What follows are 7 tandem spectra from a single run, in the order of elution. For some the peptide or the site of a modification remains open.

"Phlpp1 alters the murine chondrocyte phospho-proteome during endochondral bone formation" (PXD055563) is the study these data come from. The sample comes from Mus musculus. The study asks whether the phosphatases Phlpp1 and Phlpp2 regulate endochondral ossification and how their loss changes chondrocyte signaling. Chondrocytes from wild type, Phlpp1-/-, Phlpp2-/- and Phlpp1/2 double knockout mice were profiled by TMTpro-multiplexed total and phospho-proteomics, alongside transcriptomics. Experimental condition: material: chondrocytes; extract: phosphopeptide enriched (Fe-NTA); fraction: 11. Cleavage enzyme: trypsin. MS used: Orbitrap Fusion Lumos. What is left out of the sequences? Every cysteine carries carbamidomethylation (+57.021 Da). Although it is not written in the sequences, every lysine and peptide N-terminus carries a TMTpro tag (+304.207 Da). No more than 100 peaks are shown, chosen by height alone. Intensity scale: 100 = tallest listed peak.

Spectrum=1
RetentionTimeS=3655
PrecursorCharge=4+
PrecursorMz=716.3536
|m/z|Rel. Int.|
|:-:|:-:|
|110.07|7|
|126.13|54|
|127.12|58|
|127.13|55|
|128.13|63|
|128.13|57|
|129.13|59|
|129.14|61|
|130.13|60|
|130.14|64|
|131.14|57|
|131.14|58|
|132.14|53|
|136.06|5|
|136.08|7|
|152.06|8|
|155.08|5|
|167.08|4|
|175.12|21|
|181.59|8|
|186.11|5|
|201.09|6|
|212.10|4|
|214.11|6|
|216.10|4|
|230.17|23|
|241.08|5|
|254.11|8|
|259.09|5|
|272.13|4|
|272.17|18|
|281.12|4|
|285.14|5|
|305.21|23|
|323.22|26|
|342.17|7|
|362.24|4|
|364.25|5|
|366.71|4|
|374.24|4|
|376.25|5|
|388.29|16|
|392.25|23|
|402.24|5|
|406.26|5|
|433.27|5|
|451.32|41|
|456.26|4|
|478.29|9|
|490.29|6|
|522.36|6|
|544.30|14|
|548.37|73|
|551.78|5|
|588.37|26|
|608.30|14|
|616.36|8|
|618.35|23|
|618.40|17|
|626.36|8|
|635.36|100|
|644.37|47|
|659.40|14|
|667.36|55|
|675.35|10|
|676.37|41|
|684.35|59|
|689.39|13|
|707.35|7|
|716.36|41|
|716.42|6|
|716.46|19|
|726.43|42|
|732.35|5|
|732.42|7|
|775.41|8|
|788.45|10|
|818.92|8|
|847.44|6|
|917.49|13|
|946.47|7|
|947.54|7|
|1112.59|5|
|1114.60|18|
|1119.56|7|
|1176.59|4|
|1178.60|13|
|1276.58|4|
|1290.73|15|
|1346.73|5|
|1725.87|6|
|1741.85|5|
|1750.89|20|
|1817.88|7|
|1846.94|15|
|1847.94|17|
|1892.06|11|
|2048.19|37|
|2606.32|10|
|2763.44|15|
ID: SPVAEEPGGSGS[Phospho]N[Deamidated]SSETKLSPR
Estimated confidence: favoured, 75%
Fragment ions: 130.14 -> reporter ion, 128.13 -> reporter ion, 129.14 -> reporter ion, 130.13 -> reporter ion, 129.13 -> reporter ion, 127.12 -> reporter ion, 131.14 -> reporter ion, 131.14 -> reporter ion, 128.13 -> reporter ion, 127.13 -> reporter ion, 126.13 -> reporter ion, 132.14 -> reporter ion, 716.36 -> parent^4, 588.37 -> b3, 305.21 -> cleaved tag, 392.25 -> b1, 175.12 -> y1, 1750.89 -> y15-98, 272.17 -> y2, 1290.73 -> y9-18, 659.40 -> b4, 917.49 -> b6, 788.45 -> b5, 775.41 -> y12-98^2, 818.92 -> y13-98^2, 847.44 -> y14-98^2, 364.25 -> a1

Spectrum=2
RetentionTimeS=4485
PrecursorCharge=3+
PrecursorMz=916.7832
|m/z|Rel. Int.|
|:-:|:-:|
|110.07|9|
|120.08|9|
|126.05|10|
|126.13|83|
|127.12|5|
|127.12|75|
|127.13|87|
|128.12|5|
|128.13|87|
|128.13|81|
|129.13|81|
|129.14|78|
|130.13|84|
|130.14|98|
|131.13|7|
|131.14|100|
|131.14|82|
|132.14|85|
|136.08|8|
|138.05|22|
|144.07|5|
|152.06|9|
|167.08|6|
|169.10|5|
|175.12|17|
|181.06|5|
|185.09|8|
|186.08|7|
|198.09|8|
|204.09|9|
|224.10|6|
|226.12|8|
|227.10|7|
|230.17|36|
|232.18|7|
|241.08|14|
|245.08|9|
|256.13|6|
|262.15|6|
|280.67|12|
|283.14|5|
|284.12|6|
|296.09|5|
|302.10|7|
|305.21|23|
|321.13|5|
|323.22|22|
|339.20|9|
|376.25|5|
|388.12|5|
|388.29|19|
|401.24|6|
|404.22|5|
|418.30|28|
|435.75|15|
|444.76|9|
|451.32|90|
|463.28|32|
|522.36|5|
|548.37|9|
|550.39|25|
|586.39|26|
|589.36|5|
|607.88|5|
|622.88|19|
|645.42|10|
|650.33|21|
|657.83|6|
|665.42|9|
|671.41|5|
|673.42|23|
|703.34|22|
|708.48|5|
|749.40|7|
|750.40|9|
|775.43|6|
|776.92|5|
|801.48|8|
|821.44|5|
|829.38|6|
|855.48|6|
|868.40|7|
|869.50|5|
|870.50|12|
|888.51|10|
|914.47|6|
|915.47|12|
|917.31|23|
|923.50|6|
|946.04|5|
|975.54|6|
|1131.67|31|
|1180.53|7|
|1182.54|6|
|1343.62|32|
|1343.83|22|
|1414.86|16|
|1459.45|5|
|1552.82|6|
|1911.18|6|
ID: APLSQSSGS[Phospho]CLLEEIELFPER picked at isotope +2
Estimated confidence: favoured, 65%
Other possibilities: APLSQSS[Phospho]GSCLLEEIELFPER picked at isotope +2 [outside chance, 5%]
Fragment ions, assuming the first: 131.14 -> reporter ion, 130.14 -> reporter ion, 127.13 -> reporter ion, 128.13 -> reporter ion, 132.14 -> reporter ion, 130.13 -> reporter ion, 126.13 -> reporter ion, 131.14 -> reporter ion, 129.13 -> reporter ion, 128.13 -> reporter ion, 129.14 -> reporter ion, 127.12 -> reporter ion, 586.39 -> b3, 305.21 -> cleaved tag, 673.42 -> b4, 175.12 -> y1, 870.50 -> b6-18, 645.42 -> a4, 888.51 -> b6, 120.08 -> imm(F), 801.48 -> b5, 131.13 -> reporter ion, 975.54 -> b7, 1182.54 -> b9-17, 376.25 -> b1, 128.12 -> reporter ion, 127.12 -> reporter ion

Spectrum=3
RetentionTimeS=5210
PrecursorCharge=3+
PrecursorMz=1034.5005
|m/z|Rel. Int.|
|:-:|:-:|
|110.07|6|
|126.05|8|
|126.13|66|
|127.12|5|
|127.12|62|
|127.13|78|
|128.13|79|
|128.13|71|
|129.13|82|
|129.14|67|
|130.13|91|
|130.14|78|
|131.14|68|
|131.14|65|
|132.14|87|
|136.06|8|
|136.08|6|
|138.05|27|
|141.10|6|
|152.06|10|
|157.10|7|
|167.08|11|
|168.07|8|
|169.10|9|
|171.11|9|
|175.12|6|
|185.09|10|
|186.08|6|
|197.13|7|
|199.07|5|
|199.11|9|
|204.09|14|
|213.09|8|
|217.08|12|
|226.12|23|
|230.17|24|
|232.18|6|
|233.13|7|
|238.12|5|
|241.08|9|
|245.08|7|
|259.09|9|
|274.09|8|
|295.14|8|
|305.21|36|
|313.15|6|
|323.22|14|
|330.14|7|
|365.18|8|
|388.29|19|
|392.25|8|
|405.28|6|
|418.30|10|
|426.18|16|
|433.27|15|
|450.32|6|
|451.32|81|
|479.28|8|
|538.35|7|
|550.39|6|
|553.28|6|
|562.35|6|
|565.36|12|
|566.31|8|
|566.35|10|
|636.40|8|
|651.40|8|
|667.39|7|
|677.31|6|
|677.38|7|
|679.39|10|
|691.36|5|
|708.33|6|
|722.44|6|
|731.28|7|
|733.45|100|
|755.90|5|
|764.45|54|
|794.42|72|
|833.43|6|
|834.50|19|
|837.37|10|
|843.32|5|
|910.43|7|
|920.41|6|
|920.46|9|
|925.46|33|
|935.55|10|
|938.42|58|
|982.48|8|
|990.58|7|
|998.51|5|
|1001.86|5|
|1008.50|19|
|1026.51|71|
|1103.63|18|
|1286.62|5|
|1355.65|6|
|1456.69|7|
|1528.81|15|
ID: SSSLDMTPYSTPQMS[Phospho]PATTPANK picked at isotope +1
Estimated confidence: probable, 85%
Other possibilities: SSSLDMTPYST[Phospho]PQMSPATTPANK picked at isotope +1 [outside chance, 5%]; SSSLDMTPYS[Phospho]TPQMSPATTPANK picked at isotope +1 [outside chance, 5%]
Share of listed intensity explained: 72% | Stretches of unproven order: P8-Y9, S10-S15, P16-A17
Fragment ions, assuming the first: 733.45 -> y4, 130.13 -> reporter ion, 132.14 -> reporter ion, 129.13 -> reporter ion, 451.32 -> y1, 128.13 -> reporter ion, 127.13 -> reporter ion, 130.14 -> reporter ion, 794.42 -> b5, 128.13 -> reporter ion, 1026.51 -> b7, 131.14 -> reporter ion, 129.14 -> reporter ion, 126.13 -> reporter ion, 131.14 -> reporter ion, 127.12 -> reporter ion, 305.21 -> cleaved tag, 925.46 -> b6, 226.12 -> internal-PQ, 834.50 -> y5, 1008.50 -> b7-18, 1103.63 -> y8, 1528.81 -> y12-98, 565.36 -> y2, 679.39 -> b4, 935.55 -> y6, 169.10 -> internal-PA, 171.11 -> internal-TP-28, 199.11 -> internal-TP, 392.25 -> b1, 566.31 -> b3, 636.40 -> y3, 651.40 -> a4, 479.28 -> b2, 1456.69 -> b11-18, 1355.65 -> b10-18, 136.08 -> imm(Y), 141.10 -> internal-PA-28, 998.51 -> a7, 1286.62 -> b9, 127.12 -> reporter ion

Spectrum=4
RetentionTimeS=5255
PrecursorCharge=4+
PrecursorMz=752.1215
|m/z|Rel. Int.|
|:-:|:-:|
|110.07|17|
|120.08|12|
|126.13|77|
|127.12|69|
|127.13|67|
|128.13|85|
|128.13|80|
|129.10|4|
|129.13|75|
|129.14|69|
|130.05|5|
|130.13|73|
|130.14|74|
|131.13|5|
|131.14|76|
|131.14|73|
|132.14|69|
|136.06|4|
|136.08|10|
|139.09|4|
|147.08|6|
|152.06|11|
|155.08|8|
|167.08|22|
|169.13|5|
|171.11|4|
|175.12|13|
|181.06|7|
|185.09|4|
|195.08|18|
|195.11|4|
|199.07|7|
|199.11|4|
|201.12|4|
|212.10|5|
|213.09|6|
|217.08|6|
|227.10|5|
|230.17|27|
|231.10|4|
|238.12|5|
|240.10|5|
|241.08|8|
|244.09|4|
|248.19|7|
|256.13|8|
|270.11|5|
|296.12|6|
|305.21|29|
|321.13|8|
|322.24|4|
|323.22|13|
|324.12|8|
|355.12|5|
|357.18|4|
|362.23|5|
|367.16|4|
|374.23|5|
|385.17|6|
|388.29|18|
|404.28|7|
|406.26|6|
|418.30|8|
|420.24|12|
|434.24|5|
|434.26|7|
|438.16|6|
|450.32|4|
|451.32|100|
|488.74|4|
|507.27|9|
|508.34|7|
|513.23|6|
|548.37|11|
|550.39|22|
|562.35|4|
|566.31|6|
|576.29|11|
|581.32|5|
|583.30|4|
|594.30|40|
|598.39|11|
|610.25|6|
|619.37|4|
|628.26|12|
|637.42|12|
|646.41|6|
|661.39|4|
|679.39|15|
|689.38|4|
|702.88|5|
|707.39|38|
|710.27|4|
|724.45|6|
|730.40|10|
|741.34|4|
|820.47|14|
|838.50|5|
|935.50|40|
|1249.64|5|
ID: DSSIIDPGTEQDLPS[Phospho]PENSSVK picked at isotope +2
Estimated confidence: favoured, 70%
Other possibilities: DSSIIDPGT[Phospho]EQDLPSPENSSVK picked at isotope +2 [outside chance, 20%]
Fragment ions, assuming the first: 451.32 -> y1, 128.13 -> reporter ion, 128.13 -> reporter ion, 126.13 -> reporter ion, 131.14 -> reporter ion, 129.13 -> reporter ion, 130.14 -> reporter ion, 130.13 -> reporter ion, 131.14 -> reporter ion, 129.14 -> reporter ion, 127.12 -> reporter ion, 132.14 -> reporter ion, 127.13 -> reporter ion, 935.50 -> b6, 594.30 -> b3, 707.39 -> b4, 305.21 -> cleaved tag, 550.39 -> y2, 679.39 -> a4, 820.47 -> b5, 628.26 -> internal-PGTEQD, 420.24 -> b1, 637.42 -> y3, 576.29 -> b3-18, 507.27 -> b2, 256.13 -> internal-PGT, 724.45 -> y4, 513.23 -> internal-PGTEQ, 385.17 -> internal-PGTE, 566.31 -> a3, 270.11 -> internal-DPG, 238.12 -> internal-PGT-18, 131.13 -> reporter ion, 838.50 -> y5, 357.18 -> internal-QDL, 689.38 -> b4-18

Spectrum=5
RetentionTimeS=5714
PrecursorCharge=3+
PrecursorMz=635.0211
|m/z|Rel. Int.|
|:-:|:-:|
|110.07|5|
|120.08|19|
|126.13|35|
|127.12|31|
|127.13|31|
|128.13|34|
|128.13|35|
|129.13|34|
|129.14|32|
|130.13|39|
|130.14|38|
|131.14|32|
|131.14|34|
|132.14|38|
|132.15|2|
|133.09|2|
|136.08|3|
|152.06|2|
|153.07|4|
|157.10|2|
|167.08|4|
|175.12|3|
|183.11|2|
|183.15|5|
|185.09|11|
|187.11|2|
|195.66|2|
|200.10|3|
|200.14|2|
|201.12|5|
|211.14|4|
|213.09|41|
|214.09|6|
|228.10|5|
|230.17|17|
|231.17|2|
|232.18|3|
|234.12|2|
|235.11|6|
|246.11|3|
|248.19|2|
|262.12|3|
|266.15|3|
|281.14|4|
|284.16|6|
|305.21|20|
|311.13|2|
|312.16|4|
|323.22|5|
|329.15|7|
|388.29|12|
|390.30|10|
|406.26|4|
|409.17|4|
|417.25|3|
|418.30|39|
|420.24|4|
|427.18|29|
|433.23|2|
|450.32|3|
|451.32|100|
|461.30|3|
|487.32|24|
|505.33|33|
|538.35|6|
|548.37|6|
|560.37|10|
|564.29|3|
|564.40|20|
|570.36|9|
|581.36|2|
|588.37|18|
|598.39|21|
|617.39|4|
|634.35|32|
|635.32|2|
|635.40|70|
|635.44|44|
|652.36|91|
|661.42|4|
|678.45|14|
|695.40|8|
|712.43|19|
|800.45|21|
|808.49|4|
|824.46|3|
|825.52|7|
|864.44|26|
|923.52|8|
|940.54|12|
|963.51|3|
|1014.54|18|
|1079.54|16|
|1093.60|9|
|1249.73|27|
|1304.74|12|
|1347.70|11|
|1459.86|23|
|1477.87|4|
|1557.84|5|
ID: ISM[Oxidation]PDVDLNFK
Estimated confidence: probable, 85%
Error: -0.2 ppm | Share of listed intensity explained: 68% | Stretches of unproven order: P4-D5
Fragment ions: 451.32 -> y1, 652.36 -> b3, 213.09 -> internal-PD, 130.13 -> reporter ion, 418.30 -> b1, 130.14 -> reporter ion, 132.14 -> reporter ion, 128.13 -> reporter ion, 126.13 -> reporter ion, 128.13 -> reporter ion, 131.14 -> reporter ion, 129.13 -> reporter ion, 505.33 -> b2, 129.14 -> reporter ion, 131.14 -> reporter ion, 127.13 -> reporter ion, 127.12 -> reporter ion, 427.18 -> internal-PDVD, 864.44 -> b5, 487.32 -> b2-18, 800.45 -> b5-64, 598.39 -> y2, 305.21 -> cleaved tag, 120.08 -> imm(F), 712.43 -> y3, 1014.54 -> b7-64, 588.37 -> b3-64, 940.54 -> y5, 185.09 -> internal-PD-28, 390.30 -> a1, 695.40 -> y3-17, 923.52 -> y5-17, 825.52 -> y4, 214.09 -> internal-PD+i, 312.16 -> internal-PDV, 808.49 -> y4-17, 963.51 -> b6, 262.12 -> internal-NF, 234.12 -> internal-NF-28, 581.36 -> y2-17, 132.15 -> reporter ion

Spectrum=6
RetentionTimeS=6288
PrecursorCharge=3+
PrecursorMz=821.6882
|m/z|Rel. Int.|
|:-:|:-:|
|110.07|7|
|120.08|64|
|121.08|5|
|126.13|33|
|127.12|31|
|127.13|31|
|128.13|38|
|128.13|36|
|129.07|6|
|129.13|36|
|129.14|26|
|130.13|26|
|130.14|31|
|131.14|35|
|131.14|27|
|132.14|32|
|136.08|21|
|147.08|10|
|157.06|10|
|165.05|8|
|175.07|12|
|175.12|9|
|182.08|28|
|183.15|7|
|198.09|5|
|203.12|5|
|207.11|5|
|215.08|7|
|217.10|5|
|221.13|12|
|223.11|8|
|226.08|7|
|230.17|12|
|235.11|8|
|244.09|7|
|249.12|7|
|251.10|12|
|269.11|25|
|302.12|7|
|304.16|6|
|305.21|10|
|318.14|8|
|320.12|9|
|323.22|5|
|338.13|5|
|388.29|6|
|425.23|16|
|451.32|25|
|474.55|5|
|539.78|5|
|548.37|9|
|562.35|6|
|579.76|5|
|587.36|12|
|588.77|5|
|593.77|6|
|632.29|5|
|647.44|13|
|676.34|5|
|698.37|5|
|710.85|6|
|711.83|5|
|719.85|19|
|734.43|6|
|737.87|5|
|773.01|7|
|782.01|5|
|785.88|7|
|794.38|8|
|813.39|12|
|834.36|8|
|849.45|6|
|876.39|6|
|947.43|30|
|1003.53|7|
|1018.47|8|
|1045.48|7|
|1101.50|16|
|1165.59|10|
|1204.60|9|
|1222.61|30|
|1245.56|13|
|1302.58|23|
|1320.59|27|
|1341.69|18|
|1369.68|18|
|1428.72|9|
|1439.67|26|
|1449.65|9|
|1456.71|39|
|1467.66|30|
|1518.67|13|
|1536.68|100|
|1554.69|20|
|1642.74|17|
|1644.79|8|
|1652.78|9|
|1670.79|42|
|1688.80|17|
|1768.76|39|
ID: RGS[Phospho]FDATGSGFSMTFSSSSY
Estimated confidence: secure, 99%
Error: +0.2 ppm | Share of listed intensity explained: 75% | Stretches of unproven order: R1-D5, T7-G8, M13-S18
Fragment ions: 1536.68 -> b12-18, 120.08 -> imm(F), 1456.71 -> b12-98, 1768.76 -> b14-18, 128.13 -> reporter ion, 129.13 -> reporter ion, 128.13 -> reporter ion, 131.14 -> reporter ion, 126.13 -> reporter ion, 132.14 -> reporter ion, 130.14 -> reporter ion, 127.12 -> reporter ion, 127.13 -> reporter ion, 1222.61 -> b10-98, 1467.66 -> b11, 947.43 -> b5, 182.08 -> y1, 131.14 -> reporter ion, 1320.59 -> b10, 130.13 -> reporter ion, 129.14 -> reporter ion, 1439.67 -> a11, 269.11 -> y2, 1302.58 -> b10-18, 136.08 -> imm(Y), 1554.69 -> b12, 1369.68 -> b11-98, 1688.80 -> b14-98, 425.23 -> b5-98^2, 1101.50 -> b7-18, 1245.56 -> b9-18, 175.07 -> internal-SS, 221.13 -> internal-TF-28, 587.36 -> b3-98, 251.10 -> y2-18, 157.06 -> internal-SS-18, 1165.59 -> b9-98, 147.08 -> internal-SS-28, 305.21 -> cleaved tag, 1449.65 -> b11-18, 320.12 -> internal-SMT, 1018.47 -> b6, 834.36 -> b13-18^2, 794.38 -> b13-98^2, 235.11 -> internal-FS, 302.12 -> internal-SMT-18, 249.12 -> internal-TF, 849.45 -> b5-98, 734.43 -> b4-98, 539.78 -> b8-98^2, 217.10 -> internal-FS-18, 338.13 -> y3-18, 632.29 -> b9^2, 579.76 -> b8-18^2, 588.77 -> b8^2, 207.11 -> internal-FS-28, 121.08 -> imm(F)+i

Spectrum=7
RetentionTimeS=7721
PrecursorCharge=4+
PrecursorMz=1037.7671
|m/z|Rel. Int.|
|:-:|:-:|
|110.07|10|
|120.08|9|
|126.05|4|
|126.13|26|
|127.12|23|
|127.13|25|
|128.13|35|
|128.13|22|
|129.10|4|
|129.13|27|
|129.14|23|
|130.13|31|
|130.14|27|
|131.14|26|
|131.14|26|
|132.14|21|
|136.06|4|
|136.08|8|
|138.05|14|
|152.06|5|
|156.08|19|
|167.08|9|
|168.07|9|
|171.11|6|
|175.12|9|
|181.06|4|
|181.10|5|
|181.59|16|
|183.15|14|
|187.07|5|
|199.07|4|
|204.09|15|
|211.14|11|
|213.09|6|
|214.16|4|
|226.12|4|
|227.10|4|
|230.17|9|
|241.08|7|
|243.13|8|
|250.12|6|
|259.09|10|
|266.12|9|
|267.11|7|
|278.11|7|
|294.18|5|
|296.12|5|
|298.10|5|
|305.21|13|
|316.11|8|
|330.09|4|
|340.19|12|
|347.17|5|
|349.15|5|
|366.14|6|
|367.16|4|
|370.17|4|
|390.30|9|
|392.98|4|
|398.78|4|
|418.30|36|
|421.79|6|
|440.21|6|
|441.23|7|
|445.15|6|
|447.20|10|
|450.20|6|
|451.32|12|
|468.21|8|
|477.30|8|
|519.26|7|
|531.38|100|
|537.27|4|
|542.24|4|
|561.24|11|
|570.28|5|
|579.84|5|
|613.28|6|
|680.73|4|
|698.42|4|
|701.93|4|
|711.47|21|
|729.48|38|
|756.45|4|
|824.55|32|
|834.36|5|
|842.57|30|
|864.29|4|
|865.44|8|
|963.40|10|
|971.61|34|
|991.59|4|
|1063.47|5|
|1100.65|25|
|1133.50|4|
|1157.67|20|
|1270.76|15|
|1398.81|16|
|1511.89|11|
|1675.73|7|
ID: IIPTLEEGLQLPSPTATSQLPLES[Phospho]DAVECLNYQH
Estimated confidence: uncertain, 40%
Other possibilities: IIPTLEEGLQLPS[Phospho]PTATSQLPLESDAVECLNYQH [uncertain, 40%]; IIPTLEEGLQLPSPTATS[Phospho]QLPLESDAVECLNYQH [outside chance, 10%]
Fragment ions, assuming the first: 531.38 -> b2, 729.48 -> b4, 418.30 -> b1, 128.13 -> reporter ion, 971.61 -> b6, 824.55 -> b5-18, 130.13 -> reporter ion, 842.57 -> b5, 129.13 -> reporter ion, 130.14 -> reporter ion, 131.14 -> reporter ion, 126.13 -> reporter ion, 131.14 -> reporter ion, 1100.65 -> b7, 127.13 -> reporter ion, 129.14 -> reporter ion, 127.12 -> reporter ion, 128.13 -> reporter ion, 711.47 -> b4-18, 132.14 -> reporter ion, 1157.67 -> b8, 156.08 -> y1, 1398.81 -> b10, 1270.76 -> b9, 183.15 -> internal-IP-28, 305.21 -> cleaved tag, 340.19 -> internal-PLE, 561.24 -> y4, 1511.89 -> b11, 211.14 -> internal-IP, 963.40 -> y7, 110.07 -> imm(H), 447.20 -> y3, 259.09 -> internal-EE, 390.30 -> a1, 266.12 -> y2-18, 136.08 -> imm(Y), 243.13 -> internal-LE, 316.11 -> internal-EEG, 441.23 -> internal-PTLE, 267.11 -> y2-17, 241.08 -> internal-EE-18, 519.26 -> internal-LNYQ, 278.11 -> internal-NY, 250.12 -> internal-NY-28, 171.11 -> internal-GL, 298.10 -> internal-EEG-18, 187.07 -> internal-EG, 570.28 -> internal-PTLEE, 834.36 -> y6, 1133.50 -> y9